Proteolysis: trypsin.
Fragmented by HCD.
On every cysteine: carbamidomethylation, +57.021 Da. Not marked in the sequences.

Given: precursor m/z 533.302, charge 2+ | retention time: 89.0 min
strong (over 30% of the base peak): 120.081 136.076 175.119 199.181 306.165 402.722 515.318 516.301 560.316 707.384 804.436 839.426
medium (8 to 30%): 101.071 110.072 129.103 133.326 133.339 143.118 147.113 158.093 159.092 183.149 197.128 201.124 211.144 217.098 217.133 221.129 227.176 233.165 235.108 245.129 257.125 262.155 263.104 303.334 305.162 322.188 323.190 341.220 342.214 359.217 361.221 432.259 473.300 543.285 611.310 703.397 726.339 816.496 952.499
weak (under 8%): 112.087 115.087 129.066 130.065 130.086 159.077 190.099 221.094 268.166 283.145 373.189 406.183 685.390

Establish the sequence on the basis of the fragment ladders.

Precursor m/z 533.302 at 2+ works out to 1064.589 Da neutral mass.

Reading the y ions from the C-terminus, with water plus a proton (19.018) as the start:
y1 175.119: +156.101 = R
y2 262.155: +87.036 = S
y ion 611.310: +349.155 = possibly W + Y
y ion 726.339: +115.029 = D
y ion 839.426: +113.087 = L/I
y ion 952.499: +113.073 = L/I
Interval from the last y ion to the full peptide (MH+): 113.10 = L/I

b series, read from the N-terminus, beginning at a proton (1.007):
b2 227.176: +226.169 = possibly L/I + L/I
b ion 703.397: +476.221 = an unresolved gap
b ion 804.436: +101.039 = T
(MH+ - H2O) less the final b ion: 243.15 = possibly R + S

Between the cleavages of b 703.397 and y 611.310, by the precursor mass: 248.10 = possibly F + T, or M(+15.99) + T

Combined: LLLD<248.10>TSR. These steps give only the mass of each gap. Each L may be isoleucine.

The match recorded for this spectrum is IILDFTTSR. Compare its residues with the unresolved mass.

The gap of 248.10 is FT, calculated 248.116.
Peptide mass: 1064.587 Da (calculated).

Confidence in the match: 0.99
Marked peaks:
mz,ion
175.119,y1
839.426,y7
120.081,imm(F)
199.181,a2
804.436,b7
306.165,y5^2
726.339,y6
227.176,b2
611.310,y5
245.129,y2-NH3
262.155,y2
158.093,y1-NH3
952.499,y8
703.397,b6
685.390,b6-H2O
112.087,imm(R-NH3)
Probable co-eluting peptide: FDPFQAVSR (2+, m/z 533.77): b2 263.104, y3 361.221, y4 432.259, y5 560.316, y6 707.384